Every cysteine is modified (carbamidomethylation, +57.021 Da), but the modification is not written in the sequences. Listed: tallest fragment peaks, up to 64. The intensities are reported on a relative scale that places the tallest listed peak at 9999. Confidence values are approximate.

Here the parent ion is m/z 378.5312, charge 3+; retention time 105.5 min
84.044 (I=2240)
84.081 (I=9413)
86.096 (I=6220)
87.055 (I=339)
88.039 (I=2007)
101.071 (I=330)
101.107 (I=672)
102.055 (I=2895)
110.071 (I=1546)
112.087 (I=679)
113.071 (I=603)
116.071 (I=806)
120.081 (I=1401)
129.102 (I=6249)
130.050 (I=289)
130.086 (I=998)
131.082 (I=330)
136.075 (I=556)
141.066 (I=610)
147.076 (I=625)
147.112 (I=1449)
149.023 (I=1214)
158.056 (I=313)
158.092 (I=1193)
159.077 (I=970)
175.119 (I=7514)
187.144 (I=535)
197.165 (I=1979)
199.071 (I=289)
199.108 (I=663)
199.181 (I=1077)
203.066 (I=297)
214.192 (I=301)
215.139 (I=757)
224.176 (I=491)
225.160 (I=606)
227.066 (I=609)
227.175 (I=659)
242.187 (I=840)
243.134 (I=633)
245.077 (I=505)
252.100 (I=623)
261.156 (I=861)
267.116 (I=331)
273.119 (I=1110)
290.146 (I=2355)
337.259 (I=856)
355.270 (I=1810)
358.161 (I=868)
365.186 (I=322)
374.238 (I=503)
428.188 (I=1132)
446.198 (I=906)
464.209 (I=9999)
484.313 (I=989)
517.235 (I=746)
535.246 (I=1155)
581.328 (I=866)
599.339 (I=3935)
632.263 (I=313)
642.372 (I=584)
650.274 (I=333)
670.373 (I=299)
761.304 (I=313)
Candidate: KLLEDASSDR
Estimated probability: 99%
Modified residues: none
Precursor mass error: -0.6 ppm
Backbone bonds with an ion: 7 of 9
Protein: ATP synthase epsilon chain (atpC, P56084)
Location: 101-110
Protein's organism: Helicobacter pylori
Matched peaks: imm. E-18 at 84.044, imm. K-17 at 84.081, imm. L/I at 86.096, imm. D at 88.039, a1 at 101.107, imm. E at 102.055, imm. R-17 at 112.087, int AS-28 at 131.082, int AS-18 at 141.066, y1-17 at 158.092, int AS at 159.077, y1 at 175.119, int LL-28 at 199.181, int SD at 203.066, a2 at 214.192, int LE-28 at 215.139, b2-18 at 224.176, b2-17 at 225.160, int ED-18 at 227.066, int LL at 227.175, b2 at 242.187, int LE at 243.134, int ED at 245.077, y2-17 at 273.119, y2 at 290.146, b3-18 at 337.259, b3 at 355.270, int LED at 358.161, y4-18 at 446.198, y4 at 464.209, b4 at 484.313, y5-18 at 517.235, y5 at 535.246, b5-18 at 581.328, b5 at 599.339, y6-18 at 632.263, y6 at 650.274, b6 at 670.373, y7-18 at 761.304

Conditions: The sample: organism: Helicobacter pylori. Cleaved with trypsin.